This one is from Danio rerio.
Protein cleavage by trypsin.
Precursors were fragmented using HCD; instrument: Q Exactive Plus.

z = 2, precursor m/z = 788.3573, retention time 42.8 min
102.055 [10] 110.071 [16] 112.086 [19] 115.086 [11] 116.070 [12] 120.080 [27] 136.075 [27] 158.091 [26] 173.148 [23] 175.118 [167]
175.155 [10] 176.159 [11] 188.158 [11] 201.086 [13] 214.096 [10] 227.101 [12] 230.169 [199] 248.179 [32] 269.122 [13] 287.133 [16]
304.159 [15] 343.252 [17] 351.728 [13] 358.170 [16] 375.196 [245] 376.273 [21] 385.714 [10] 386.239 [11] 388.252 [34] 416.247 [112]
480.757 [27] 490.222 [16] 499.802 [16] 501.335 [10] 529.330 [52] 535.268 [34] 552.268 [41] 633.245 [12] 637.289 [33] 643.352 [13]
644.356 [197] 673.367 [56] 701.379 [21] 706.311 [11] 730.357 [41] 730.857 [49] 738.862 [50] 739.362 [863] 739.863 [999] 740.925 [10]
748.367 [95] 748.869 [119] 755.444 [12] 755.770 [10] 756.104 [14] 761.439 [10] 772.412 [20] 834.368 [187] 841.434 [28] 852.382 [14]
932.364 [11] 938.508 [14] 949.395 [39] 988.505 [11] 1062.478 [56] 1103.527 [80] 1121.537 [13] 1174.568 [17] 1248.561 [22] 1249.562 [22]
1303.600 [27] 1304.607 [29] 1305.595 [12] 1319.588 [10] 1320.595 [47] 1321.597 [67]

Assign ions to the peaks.
y1 +R = 175.118; y2 +E = 304.159; y3 +A = 375.196; y4 +D = 490.222; y5 +F = 637.289; b1 +[+229.1629]-W = 416.247; b2 +L = 529.330; b3 +D = 644.356; b4 +G = 701.379; b5 +A = 772.412; y1-17 = 158.091; y2-17 = 287.133; y3-17 = 358.170; y6-98 = 706.311; y8-98 = 834.368; y9-98 = 949.395; y10-98 = 1062.478; b6-98 = 841.434; b7-98 = 988.505; b8-98 = 1103.527; b9-98 = 1174.568; b10-98 = 1303.600; a1 = 388.252; a2 = 501.335; precursor-98^2 = 739.362; internal-AE = 201.086; immonium E = 102.055; immonium R-17 = 112.086; immonium F = 120.080; tag ion = 230.169; precursor-98^2 iso1 = 739.863; b10-98 iso1 = 1304.607

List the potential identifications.
[+229.1629]-WLDGAS[+79.9663]FDAER (prob. 99%)

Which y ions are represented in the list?
y1, y2, y3, y4 and y5.